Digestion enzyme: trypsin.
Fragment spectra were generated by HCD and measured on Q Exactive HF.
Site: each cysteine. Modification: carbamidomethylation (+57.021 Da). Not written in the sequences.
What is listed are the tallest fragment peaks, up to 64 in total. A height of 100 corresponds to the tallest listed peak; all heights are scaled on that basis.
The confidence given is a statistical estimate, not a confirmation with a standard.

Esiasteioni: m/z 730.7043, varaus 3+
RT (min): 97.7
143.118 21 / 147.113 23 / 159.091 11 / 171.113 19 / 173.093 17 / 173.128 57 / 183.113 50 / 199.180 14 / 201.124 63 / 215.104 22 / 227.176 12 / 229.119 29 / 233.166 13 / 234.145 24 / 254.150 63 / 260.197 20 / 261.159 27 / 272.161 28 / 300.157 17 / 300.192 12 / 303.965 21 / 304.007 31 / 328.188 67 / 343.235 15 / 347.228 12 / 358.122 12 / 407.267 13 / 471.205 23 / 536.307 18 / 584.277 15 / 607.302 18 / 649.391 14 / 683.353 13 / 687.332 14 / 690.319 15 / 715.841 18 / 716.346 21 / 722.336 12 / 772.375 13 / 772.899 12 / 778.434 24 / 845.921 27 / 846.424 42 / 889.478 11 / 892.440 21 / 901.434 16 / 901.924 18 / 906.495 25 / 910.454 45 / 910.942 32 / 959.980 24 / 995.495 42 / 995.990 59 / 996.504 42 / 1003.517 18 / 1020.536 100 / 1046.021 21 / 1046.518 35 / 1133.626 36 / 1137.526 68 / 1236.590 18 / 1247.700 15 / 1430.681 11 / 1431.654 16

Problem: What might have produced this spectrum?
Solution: {"VTAVEFLGHVGGMGIDMEISK": "99%"}

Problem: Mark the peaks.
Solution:
143.118 → internal-AV-CO
147.113 → y1
171.113 → internal-AV
173.093 → internal-TA
173.128 → a2
183.113 → b2-H2O
201.124 → b2
229.119 → internal-VE
233.166 → internal-FL-CO
234.145 → y2
254.150 → b3-H2O
261.159 → internal-FL
272.161 → b3
300.157 → internal-AVE
347.228 → y3
607.302 → y5
687.332 → y13²⁺
715.841 → y14²⁺
716.346 → y14²⁺ isotope
722.336 → y6
772.375 → y15²⁺
845.921 → y16²⁺
846.424 → y16²⁺ isotope
892.440 → y8
901.434 → y17-H2O²⁺
901.924 → y17-NH3²⁺
910.454 → y17²⁺
959.980 → y18²⁺
995.495 → y19²⁺
995.990 → y19²⁺ isotope
1046.021 → y20²⁺
1046.518 → y20²⁺ isotope
1137.526 → y11
1236.590 → y12
1430.681 → y14
Probably co-isolated: VDLLNQEIEFLK (2+), giving b2 215.104, y2 260.197, b3 328.188, y3 407.267, y4 536.307, y5 649.391, y6 778.434, y7 906.495, y8 1020.536, y9 1133.626